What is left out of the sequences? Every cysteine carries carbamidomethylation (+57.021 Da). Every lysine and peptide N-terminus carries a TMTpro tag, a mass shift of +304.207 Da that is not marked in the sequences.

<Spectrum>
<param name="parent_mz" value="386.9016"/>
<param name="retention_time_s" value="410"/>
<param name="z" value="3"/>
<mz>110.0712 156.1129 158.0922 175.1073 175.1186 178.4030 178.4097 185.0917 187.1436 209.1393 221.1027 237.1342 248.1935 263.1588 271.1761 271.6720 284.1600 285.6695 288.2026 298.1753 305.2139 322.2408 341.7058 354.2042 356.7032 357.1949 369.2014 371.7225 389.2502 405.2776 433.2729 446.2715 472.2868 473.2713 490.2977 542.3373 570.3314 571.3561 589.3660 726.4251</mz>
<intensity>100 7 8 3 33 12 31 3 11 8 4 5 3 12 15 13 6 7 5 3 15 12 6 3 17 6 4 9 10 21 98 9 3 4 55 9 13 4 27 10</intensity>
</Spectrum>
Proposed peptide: QHVTTLR
How sure: 99%
Modifications: only the fixed ones
Elemental formula: C44[13C]7H88N14[15N]2O14
Cleavages seen: 6 of 6
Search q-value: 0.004
Source protein: Protein regulator of cytokinesis 1 (PRC1, O43663)
Position in protein: 158-164
Neutral mass: 1157.683 Da
Residues the ladder does not order: none
Fragment ions: 110.0712 is imm. H, 158.0922 is y1-NH3, 175.1186 is y1, 209.1393 is internal HV-CO, 237.1342 is internal HV, 271.1761 is y2-NH3, 285.6695 is b2++, 288.2026 is y2, 305.2139 is tag ion, 389.2502 is y3, 405.2776 is a1, 433.2729 is b1, 472.2868 is y4-H2O, 473.2713 is y4-NH3, 490.2977 is y4, 542.3373 is a2, 570.3314 is b2, 571.3561 is y5-H2O, 589.3660 is y5, 726.4251 is y6

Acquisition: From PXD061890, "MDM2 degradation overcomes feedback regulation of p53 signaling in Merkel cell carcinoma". The sample is from Homo sapiens. Proteins were cut into peptides with trypsin. Instrument: Orbitrap Fusion Lumos; fragmentation: HCD.